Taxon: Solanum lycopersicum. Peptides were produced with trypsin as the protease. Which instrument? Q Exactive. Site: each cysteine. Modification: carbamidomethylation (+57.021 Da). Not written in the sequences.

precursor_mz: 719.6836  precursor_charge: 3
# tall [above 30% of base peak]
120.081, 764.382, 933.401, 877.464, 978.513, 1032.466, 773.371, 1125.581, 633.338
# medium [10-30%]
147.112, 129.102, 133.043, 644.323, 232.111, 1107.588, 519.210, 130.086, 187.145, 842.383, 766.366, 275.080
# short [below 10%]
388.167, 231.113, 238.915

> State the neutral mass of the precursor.
Neutral mass = 3 × (m/z − 1.00728) = 2156.029 Da.

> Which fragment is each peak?
y1 +K: 147.112
y5: 633.338
y6 +M: 764.382
y7 +I: 877.464
y8 +T: 978.513
y9 +F: 1125.581
b6: 644.323
b7 +E: 773.371
b8 +C: 933.401
b9 +V: 1032.466
y1-H2O: 129.102
y1-NH3: 130.086
internal CN: 275.080
internal CNL: 388.167
internal IMCN: 519.210
immonium F: 120.081
immonium C(cam): 133.043

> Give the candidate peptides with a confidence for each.
ASEKDLECVFTIMCNLVK
Estimated probability: 99%

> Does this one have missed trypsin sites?
Cleavage did not occur after K4; the total is 1.

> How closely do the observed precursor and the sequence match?
Theoretical m/z 719.6845; mass error -1.2 ppm.

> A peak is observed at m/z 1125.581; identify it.
The peak at m/z 1125.581 is assigned to y9, which represents the last 9 residues (FTIMCNLVK), charge 1+.

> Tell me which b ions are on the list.
b6, b7, b8 and b9.